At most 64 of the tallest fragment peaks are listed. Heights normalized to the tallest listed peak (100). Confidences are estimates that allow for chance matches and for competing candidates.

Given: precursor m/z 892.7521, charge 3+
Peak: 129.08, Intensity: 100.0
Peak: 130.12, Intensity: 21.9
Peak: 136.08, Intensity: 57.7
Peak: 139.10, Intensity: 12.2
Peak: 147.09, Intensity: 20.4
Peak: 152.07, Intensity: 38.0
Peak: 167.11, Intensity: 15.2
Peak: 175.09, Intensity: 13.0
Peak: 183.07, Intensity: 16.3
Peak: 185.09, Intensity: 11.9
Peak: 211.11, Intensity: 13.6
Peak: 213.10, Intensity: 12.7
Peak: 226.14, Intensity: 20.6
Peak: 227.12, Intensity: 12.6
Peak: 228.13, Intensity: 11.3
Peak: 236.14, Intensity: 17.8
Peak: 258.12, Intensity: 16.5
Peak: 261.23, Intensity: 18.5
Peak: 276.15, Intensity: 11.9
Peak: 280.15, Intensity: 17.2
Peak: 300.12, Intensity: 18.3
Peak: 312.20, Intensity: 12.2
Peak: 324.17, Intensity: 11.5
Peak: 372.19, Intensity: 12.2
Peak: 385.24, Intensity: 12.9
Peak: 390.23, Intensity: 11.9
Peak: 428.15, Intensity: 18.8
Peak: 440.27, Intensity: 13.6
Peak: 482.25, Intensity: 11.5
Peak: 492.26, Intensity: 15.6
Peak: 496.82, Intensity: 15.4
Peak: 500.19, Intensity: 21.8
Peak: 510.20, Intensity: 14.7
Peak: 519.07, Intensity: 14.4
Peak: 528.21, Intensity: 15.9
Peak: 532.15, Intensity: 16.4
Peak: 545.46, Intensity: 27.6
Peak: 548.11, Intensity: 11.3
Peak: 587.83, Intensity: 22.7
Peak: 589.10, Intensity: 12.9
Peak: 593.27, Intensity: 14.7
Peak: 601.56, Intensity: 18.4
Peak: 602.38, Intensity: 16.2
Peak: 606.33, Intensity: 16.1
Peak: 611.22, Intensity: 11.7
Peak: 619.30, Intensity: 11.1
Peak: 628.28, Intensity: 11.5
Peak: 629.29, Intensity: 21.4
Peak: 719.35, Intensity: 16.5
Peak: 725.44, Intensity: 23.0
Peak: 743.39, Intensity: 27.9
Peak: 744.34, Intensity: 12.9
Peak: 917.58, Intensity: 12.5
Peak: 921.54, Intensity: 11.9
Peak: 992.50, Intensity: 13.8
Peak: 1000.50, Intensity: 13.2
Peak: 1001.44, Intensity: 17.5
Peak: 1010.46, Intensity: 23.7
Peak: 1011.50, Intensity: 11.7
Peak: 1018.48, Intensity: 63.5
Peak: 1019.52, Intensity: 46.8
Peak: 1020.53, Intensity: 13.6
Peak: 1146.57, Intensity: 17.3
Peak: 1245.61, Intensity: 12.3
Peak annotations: 129.08 y1-H2O, 1018.48 y9, 1019.52 y9 iso1, 743.39 b7, 1010.46 b10-H3PO4, 500.19 a5, 629.29 b6, 147.09 y1, 261.23 y2, 1001.44 y9-NH3, 1146.57 y10, 258.12 b3-H2O, 719.35 y6, 606.33 y5, 528.21 b5, 510.20 b5-H2O, 1000.50 y9-H2O, 744.34 b7 iso1, 1245.61 y11, 372.19 y3-H2O or b7 2+, 276.15 b3, 390.23 y3, 921.54 y8, 1011.50 b10-H3PO4 iso1, 611.22 b6-H2O
Best hit: TSSDHTNPTS(+79.97)PLLVKPSDLSEENK
Match confidence: 75%
Competing matches: TSSDHTNPT(+79.97)SPLLVKPSDLSEENK, 10%; TSSDHT(+79.97)NPTSPLLVKPSDLSEENK, 10%
Source protein: RalBP1-associated Eps domain-containing protein 1 (Reps1, O54916) | Neutral mass: 2675.234 Da

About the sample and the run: Source species: Mus musculus. Mass spectrometer used: Orbitrap Fusion Lumos. Fragments were measured at unit resolution, so match them within 0.5 m/z.